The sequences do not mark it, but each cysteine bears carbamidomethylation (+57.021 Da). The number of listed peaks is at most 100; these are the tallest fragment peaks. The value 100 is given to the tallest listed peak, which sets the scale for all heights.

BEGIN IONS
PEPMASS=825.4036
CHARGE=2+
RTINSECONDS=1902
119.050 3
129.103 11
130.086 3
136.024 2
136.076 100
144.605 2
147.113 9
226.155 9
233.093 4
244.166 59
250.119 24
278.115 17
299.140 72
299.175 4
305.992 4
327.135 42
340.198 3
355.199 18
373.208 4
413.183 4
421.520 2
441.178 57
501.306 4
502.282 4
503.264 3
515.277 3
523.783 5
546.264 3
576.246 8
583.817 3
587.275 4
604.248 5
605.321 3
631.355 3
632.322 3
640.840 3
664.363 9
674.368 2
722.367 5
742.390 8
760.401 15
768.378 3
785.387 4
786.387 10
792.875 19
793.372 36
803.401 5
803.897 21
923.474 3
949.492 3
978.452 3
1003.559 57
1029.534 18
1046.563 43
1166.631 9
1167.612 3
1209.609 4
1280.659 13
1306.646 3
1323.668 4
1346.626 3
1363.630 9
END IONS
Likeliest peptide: YYNYPNK[Carbamyl]YKEPK - 90%
Modifications: carbamylation on K7; Molecular formula: C78H108N18O22; Theoretical neutral mass: 1648.7886 Da; Error: +2.5 ppm; Explained intensity: 67%; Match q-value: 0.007; Protein's organism: Clostridioides difficile
Annotated peaks: y1-H2O at 129.103, y1-NH3 at 130.086, Y immonium at 136.076, y1 at 147.113, y2-H2O at 226.155, y2 at 244.166, int(YN-CO) at 250.119, int(YN) at 278.115, a2 at 299.140, b2 at 327.135, y3-H2O at 355.199, y3 at 373.208, a3 at 413.183, b3 at 441.178, y4 at 501.306, y8-NH3²⁺ at 515.277, y8²⁺ at 523.783, int(YPNK[Carbamyl]) at 546.264, a4 at 576.246, b4 at 604.248, y9²⁺ at 605.321, y5 at 664.363, int(PNK[Carbamyl]YKE) at 803.401, y7 at 949.492, y8-NH3 at 1029.534, y8 at 1046.563, y9 at 1209.609, y10-NH3 at 1306.646, y10 at 1323.668

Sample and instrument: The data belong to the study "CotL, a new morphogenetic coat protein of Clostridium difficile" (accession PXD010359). Source species: Clostridioides difficile 630. Spore protein pellets in 8 M urea/100 mM NH4HCO3, sonicated, reduced (TCEP), alkylated (iodoacetamide), digested with Lys-C then trypsin, C18 desalted; nLC-1000 coupled to Q Exactive HF, DDA. Conditions of this sample: strain: 630; material: spores; extract: total spore proteins, urea 8 M. The digest was prepared with trypsin. Peptides were fragmented with HCD and the spectra were recorded on Q Exactive HF.